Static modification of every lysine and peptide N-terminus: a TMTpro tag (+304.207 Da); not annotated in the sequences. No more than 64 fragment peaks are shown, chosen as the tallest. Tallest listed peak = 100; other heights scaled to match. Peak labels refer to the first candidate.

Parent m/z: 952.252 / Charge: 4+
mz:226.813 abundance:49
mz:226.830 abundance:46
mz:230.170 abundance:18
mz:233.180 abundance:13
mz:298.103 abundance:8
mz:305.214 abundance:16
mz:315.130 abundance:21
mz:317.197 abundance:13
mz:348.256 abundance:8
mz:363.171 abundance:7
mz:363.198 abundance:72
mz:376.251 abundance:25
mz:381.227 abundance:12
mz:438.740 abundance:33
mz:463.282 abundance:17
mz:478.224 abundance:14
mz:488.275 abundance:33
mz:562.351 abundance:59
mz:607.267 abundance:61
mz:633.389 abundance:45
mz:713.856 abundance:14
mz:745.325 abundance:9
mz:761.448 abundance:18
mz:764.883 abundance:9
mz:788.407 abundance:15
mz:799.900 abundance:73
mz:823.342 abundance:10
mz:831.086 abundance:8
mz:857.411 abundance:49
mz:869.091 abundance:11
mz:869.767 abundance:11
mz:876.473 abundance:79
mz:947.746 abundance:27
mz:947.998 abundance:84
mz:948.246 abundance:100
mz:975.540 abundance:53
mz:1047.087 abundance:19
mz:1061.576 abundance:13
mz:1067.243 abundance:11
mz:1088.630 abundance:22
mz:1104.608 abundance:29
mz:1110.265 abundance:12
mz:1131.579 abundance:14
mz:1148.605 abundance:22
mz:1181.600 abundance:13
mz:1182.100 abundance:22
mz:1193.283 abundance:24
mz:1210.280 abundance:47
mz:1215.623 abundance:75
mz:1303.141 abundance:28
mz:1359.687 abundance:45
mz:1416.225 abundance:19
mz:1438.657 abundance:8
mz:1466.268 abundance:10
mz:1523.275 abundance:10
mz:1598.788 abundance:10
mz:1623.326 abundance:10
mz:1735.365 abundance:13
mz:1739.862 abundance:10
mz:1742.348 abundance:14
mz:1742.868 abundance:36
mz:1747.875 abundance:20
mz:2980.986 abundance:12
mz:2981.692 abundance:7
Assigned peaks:
948.246 → precursor-NH3++++ M+1
947.998 → precursor-NH3++++
876.473 → b6
799.900 → y12++
363.198 → y3
607.267 → y5
562.351 → b3
975.540 → b7
857.411 → y13++
633.389 → b4
1359.687 → y19++
1104.608 → b15++
1303.141 → y18++
947.746 → precursor-H2O++++
376.251 → b1
1148.605 → b24+++
1182.100 → y16++ M+1
1088.630 → b8
315.130 → AQN(+0.98) internal
1047.087 → b14++
1416.225 → y20++
761.448 → b5
463.282 → b2
305.214 → cleaved tag
713.856 → y10++
478.224 → y4
1181.600 → y16++
1110.265 → b23+++
869.091 → y18+++
1067.243 → b22+++
823.342 → y7
1523.275 → y22++
1598.788 → y12
348.256 → a1
831.086 → y17+++
Peptide candidates:
1. ASVAQN(+0.98)VILNETKDDATGNKTDEDSTR (near certain, 99%)
Mods: deamidation on N6; Chemical formula: C140[13C]21H268N38[15N]6O60; Share of listed intensity explained: 65%; Cleavages seen: 18 of 26

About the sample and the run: enzyme=trypsin. The instrument used was Orbitrap Fusion Lumos.